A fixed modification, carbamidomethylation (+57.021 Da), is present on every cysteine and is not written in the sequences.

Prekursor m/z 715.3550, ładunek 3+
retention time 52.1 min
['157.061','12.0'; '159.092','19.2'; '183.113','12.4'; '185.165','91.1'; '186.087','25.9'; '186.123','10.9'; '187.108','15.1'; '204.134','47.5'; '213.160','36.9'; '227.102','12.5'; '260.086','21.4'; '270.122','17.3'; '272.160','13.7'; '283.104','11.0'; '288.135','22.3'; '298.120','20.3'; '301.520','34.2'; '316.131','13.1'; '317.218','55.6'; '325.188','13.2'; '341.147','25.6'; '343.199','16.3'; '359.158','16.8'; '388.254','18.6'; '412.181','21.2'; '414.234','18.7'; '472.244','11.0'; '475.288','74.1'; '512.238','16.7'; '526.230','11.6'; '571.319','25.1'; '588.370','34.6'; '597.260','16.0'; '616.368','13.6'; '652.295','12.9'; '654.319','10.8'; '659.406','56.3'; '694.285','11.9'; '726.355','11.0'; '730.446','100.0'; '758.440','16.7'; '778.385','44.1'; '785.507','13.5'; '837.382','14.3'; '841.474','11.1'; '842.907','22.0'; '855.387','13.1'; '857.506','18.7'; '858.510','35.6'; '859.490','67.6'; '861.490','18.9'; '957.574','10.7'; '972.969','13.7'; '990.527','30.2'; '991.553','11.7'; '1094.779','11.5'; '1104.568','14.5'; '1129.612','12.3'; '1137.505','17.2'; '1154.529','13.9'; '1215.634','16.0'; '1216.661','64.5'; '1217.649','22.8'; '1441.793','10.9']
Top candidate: EWKPENANANMEAAISALGK - 99%
Formula: C92H146N26O31S
Precursor mass error: +3.0 ppm
Explained intensity: 53%
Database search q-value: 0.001
Source protein: Substrate-binding domain-containing protein (OGH68_29060, A0ABY6IDM4)
Precursor neutral mass: 2143.043 Da
Residues whose order the peaks leave open: E1-W2, K3-A7, N8-A9, G19-K20
Matched peaks:
204.134 y2
317.218 y3
388.254 y4
475.288 y5
588.370 y6
659.406 y7
730.446 y8
859.490 y9
990.527 y10
1104.568 y11
316.131 b2
855.387 b7
1154.529 b10
186.123 y2-H2O
187.108 y2-NH3
841.474 y9-H2O
298.120 b2-H2O
837.382 b7-H2O
512.238 b9-NH3^2
1137.505 b10-NH3
288.135 a2
186.087 internal NA
227.102 internal PE
272.160 internal AIS
341.147 internal PEN
343.199 internal AAIS
412.181 internal PENA
597.260 internal PENANA
159.092 imm W

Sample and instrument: Biological source: Streptomyces peucetius subsp. caesius. Digestion was done with trypsin. Run on Q Exactive HF, fragmented with HCD.